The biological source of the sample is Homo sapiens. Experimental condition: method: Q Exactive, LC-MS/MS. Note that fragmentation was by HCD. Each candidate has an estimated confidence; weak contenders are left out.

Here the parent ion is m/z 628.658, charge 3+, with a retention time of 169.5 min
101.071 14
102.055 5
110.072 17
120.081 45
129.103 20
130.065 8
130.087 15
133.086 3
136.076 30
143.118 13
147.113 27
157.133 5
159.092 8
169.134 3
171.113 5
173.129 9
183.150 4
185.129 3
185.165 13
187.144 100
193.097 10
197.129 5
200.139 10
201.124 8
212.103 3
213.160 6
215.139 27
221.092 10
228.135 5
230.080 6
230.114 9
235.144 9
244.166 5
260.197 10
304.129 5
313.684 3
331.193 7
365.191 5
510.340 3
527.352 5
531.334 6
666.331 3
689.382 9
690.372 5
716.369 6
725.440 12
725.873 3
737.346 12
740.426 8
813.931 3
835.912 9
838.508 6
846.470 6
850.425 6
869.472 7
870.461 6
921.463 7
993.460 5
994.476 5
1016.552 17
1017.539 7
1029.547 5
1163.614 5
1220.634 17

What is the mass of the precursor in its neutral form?
From (m/z − 1.00728) × 3 we get 1882.952 Da.

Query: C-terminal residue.
Lysine, written K.

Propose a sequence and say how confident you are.
1) TLGYTQGFFETEHLLK - 0.99

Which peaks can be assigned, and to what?
y3++ (187.144), imm(F) (120.081), imm(Y) (136.076), b2 (215.139), y1 (147.113), y1-H2O (129.103), imm(H) (110.072), y10 (1220.634), y1-NH3 (130.087), imm(Q) (101.071), internal-LG-CO (143.118), y2 (260.197), internal-GY-CO (193.097), internal-GY (221.092), internal-TQ (230.114), y6 (740.426), y7 (869.472), y12-H2O++ (716.369), imm(E) (102.055), a3 (244.166), b2-H2O (197.129), internal-LG (171.113), y9 (1163.614), internal-TQ-H2O (212.103), y4 (510.340), y11-NH3++ (666.331)